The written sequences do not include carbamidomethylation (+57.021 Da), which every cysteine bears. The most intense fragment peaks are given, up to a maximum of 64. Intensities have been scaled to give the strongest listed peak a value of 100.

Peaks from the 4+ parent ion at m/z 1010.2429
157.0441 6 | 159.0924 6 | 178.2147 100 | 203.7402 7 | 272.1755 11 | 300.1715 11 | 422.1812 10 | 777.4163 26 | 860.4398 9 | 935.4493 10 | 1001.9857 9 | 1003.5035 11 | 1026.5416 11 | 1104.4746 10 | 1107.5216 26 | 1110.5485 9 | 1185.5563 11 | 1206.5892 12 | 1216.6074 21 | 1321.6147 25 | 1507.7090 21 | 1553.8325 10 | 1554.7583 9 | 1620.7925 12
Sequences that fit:
1. LWQADCSSRPLLLAGYEDGSVVLWDVSEQK[GG]VCSR, 90%
Chemical formula: C175H273N49O57S2
Theoretical neutral mass: 4036.9411 Da
Backbone bonds with an ion: 10 of 33
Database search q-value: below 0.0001
Protein: Guanine nucleotide-binding protein subunit beta-like protein 1 (GNB1L, Q9BYB4)
Protein's organism: Homo sapiens
Order taken from the database: L1-W2, Q3-R9, P10-G15, Y16-V21, S27-V31, C32-R34
Assignments: 159.09 is imm(W), 272.18 is a(2), 300.17 is b(2), 422.18 is y(3), 860.44 is y(13)++, 935.45 is y(32)++++, 1104.47 is b(9), 1107.52 is y(8), 1185.56 is y(19)++, 1206.59 is y(9), 1321.61 is y(10), 1507.71 is y(11), 1620.79 is y(12)

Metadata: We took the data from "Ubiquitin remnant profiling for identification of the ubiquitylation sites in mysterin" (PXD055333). The sample material stems from Homo sapiens. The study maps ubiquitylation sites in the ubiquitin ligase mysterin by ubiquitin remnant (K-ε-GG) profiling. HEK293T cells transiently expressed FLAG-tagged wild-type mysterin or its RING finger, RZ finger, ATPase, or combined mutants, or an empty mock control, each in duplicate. Protein cleavage by trypsin. These are HCD spectra acquired on Orbitrap Fusion Lumos.